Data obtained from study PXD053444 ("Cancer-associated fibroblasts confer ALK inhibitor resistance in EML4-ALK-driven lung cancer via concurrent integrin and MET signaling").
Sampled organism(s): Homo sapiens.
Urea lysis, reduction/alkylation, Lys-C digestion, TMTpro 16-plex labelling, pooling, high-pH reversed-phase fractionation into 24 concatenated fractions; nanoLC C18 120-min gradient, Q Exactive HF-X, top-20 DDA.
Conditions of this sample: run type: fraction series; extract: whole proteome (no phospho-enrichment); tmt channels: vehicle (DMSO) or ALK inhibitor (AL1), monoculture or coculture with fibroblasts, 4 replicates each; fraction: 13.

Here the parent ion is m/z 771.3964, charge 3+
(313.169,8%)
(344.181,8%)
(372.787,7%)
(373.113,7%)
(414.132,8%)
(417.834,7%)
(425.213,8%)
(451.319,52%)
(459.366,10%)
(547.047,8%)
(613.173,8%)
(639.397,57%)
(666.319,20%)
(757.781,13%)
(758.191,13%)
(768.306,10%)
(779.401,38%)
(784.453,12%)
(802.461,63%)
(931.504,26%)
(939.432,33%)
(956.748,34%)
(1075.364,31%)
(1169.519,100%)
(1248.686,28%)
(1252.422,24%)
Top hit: [+304.2071]-C[+57.0215]SNLC[+57.0215]TEIVEYTSK[+304.2071] (prob. 99%)
Modified residues: a TMTpro tag on the N-terminus, carbamidomethylation on C1, carbamidomethylation on C5 and a TMTpro tag on K14
Formula: C86[13C]14H164N20[15N]4O33S2
Theoretical neutral mass: 2311.1685 Da
Intensity explained: 64%
Bonds covered: 8 of 13
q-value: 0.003
Source protein: Ribonucleoside-diphosphate reductase large subunit (RRM1, P23921)
Taxon: Homo sapiens
Neutral mass: 2311.167 Da
Marked peaks: 344.18 = int(TEI); 451.32 = y(1); 639.40 = y(3); 666.32 = b(3); 779.40 = b(4); 784.45 = y(4)-H2O; 802.46 = y(4); 931.50 = y(5); 939.43 = b(5); 1169.52 = b(7)